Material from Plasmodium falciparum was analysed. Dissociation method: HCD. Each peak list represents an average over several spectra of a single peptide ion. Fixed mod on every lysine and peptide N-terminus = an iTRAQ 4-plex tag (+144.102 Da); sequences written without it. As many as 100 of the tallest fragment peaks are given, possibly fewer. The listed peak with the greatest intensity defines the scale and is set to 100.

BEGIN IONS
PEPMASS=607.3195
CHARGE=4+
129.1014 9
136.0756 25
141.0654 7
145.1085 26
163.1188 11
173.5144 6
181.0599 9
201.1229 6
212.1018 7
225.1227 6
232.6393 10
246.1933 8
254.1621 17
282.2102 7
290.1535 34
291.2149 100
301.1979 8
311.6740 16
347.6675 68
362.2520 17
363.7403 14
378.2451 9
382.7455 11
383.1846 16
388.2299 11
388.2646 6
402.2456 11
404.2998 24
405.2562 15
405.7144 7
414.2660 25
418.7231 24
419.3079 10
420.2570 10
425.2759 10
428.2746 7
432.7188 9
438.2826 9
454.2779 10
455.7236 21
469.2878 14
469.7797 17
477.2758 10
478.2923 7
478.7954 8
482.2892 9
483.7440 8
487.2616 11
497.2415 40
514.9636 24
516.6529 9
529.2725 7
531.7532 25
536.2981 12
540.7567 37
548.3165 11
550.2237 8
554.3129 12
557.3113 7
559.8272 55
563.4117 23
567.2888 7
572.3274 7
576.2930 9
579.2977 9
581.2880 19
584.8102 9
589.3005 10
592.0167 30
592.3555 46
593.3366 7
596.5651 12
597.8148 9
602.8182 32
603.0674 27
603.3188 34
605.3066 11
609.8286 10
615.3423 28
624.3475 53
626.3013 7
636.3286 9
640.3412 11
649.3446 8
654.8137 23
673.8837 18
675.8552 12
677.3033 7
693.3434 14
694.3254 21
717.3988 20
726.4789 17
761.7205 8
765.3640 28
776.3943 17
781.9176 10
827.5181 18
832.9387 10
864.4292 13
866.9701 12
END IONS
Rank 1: YRDDAVESVEYQTYKK
Reliability: almost certain, 99%
Formula: C100[13C]9H168N25[15N]3O34
Source protein: Falcilysin (FLN, Q76NL8)
Order not shown by the fragments: Y1-R2
Explained peaks: {"imm Y": 136.0756, "tag ion": 145.1085, "b2(2+)": 232.6393, "y2(2+)": 282.2102, "b3(2+)": 290.1535, "y1": 291.2149, "b4(2+)": 347.6675, "y3(2+)": 363.7403, "b5(2+)": 383.1846, "y4-H2O(2+)": 405.2562, "y4(2+)": 414.2660, "b6(2+)": 432.7188, "y5-H2O(2+)": 469.2878, "y5-NH3(2+)": 469.7797, "y5(2+)": 478.2923, "y5(2+) iso1": 478.7954, "b7(2+)": 497.2415, "b8-H2O(2+)": 531.7532, "b8(2+)": 540.7567, "y6(2+)": 559.8272, "y2": 563.4117, "b3": 579.2977, "b9-H2O(2+)": 581.2880, "parent-H2O(4+)": 602.8182, "parent-NH3(4+)": 603.0674, "parent-NH3(4+) iso1": 603.3188, "y7-H2O(2+)": 615.3423, "y7(2+)": 624.3475, "b10(2+)": 654.8137, "y8(2+)": 673.8837, "b4-NH3": 677.3033, "b4": 694.3254, "y9(2+)": 717.3988, "y3": 726.4789, "b5": 765.3640, "y10(2+)": 781.9176, "y4": 827.5181, "b6": 864.4292, "y12(2+)": 866.9701}